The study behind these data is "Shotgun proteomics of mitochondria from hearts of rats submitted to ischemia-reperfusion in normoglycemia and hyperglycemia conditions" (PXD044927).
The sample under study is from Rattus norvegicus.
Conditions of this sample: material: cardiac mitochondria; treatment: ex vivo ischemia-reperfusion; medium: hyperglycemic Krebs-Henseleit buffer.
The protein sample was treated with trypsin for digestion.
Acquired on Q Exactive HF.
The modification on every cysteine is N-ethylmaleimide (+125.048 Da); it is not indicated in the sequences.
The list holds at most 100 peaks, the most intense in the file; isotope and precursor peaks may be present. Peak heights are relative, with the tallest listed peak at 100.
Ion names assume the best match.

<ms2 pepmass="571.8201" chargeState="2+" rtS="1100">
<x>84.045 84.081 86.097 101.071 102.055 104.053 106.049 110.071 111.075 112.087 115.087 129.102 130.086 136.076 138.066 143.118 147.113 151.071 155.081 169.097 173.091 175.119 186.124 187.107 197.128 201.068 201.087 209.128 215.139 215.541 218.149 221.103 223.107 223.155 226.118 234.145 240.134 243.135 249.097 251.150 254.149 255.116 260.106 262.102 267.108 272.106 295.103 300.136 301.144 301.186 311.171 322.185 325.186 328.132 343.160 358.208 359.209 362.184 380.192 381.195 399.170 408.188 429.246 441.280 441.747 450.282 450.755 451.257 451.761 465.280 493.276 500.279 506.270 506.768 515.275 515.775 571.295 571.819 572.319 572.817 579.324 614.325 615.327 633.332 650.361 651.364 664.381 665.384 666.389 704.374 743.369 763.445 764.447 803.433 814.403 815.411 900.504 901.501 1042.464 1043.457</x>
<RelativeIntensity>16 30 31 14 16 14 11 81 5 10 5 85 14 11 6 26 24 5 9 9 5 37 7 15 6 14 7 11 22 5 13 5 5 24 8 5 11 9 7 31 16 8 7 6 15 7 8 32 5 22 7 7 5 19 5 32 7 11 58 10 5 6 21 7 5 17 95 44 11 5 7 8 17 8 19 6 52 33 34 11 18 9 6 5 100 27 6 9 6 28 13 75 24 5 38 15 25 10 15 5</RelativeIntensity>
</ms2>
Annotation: 175.119 = y1 +R; 322.185 = y2 +F; 450.282 = y3 +K; 579.324 = y4 +E; 650.361 = y5 +A; 763.445 = y6 +L; 900.504 = y7 +H; 450.755 = y7++; 515.275 = y8++ +E; 243.135 = b2 +LE; 380.192 = b3 +H; 493.276 = b4 +L; 633.332 = y5-NH3; 441.747 = y7-H2O++; 506.270 = y8-H2O++; 362.184 = b3-H2O; 803.433 = b7-H2O; 215.139 = a2; 465.280 = a4; 571.819 = prec++; 173.091 = AE-CO internal; 201.087 = AE internal; 223.155 = HL-CO internal; 249.097 = EH-H2O internal; 251.150 = HL internal; 267.108 = EH internal; 84.045 = immonium E-H2O; 84.081 = immonium K-NH3; 86.097 = immonium L/I; 102.055 = immonium E; 110.071 = immonium H; 112.087 = immonium R-NH3; 111.075 = immonium H 13C; 381.195 = b3 13C; 451.257 = y7++ 13C; 451.761 = y7++ 13C2; 506.768 = y8-H2O++ 13C; 515.775 = y8++ 13C; 572.319 = prec++ 13C; 572.817 = prec++ 13C2; 651.364 = y5 13C; 764.447 = y6 13C; 901.501 = y7 13C
Best hit: LEHLAEKFR - very high, 99%
Modified residues: none
Chemical formula: C52H83N15O14
Bond coverage: 8 of 8
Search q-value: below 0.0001
Neutral mass: 1141.626 Da
Apparently also in the isolation window: VCAENAAGPGK (2+), giving 147.113 = y1; 301.186 = y3; 328.132 = b2; 358.208 = y4; 399.170 = b3; 429.246 = y5; 500.279 = y6; 614.325 = y7; 743.369 = y8; 814.403 = y9; 1042.464 = y10